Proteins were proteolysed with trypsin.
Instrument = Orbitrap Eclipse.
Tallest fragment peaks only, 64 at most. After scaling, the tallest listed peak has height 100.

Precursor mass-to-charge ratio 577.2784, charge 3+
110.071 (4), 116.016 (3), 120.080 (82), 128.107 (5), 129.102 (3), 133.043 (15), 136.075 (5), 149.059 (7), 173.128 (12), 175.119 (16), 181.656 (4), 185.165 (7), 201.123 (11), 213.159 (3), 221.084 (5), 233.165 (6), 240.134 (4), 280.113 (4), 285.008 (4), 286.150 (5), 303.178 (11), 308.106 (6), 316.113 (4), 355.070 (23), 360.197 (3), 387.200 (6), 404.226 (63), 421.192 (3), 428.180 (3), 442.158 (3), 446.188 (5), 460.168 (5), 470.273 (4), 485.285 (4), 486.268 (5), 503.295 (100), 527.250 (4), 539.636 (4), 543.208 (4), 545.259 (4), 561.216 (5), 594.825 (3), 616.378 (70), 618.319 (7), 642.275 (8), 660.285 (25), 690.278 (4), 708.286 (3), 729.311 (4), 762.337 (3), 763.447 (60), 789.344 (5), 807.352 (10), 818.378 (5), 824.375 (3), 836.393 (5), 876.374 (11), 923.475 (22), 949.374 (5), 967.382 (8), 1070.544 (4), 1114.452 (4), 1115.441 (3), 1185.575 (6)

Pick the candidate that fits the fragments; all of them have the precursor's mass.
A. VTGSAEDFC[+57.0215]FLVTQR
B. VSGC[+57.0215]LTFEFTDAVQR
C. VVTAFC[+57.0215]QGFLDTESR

A
Matching b and y ions: 15 for A, 2 for B and 1 for C.

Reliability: 0.99
Fragment ions: 175.119 y1, 303.178 y2, 404.226 y3, 503.295 y4, 616.378 y5, 763.447 y6, 923.475 y7, 1070.544 y8, 1185.575 y9, 201.123 b2, 545.259 b6, 660.285 b7, 807.352 b8, 967.382 b9, 1114.452 b10, 286.150 y2-17, 387.200 y3-17, 485.285 y4-18, 486.268 y4-17, 240.134 b3-18, 527.250 b6-18, 642.275 b7-18, 789.344 b8-18, 949.374 b9-18, 173.128 a2, 185.165 internal LV-28, 213.159 internal LV, 280.113 internal FC[+57.0215]-28, 308.106 internal FC[+57.0215], 316.113 internal AED, 421.192 internal C[+57.0215]FL, 120.080 imm. F, 133.043 imm. C(cam)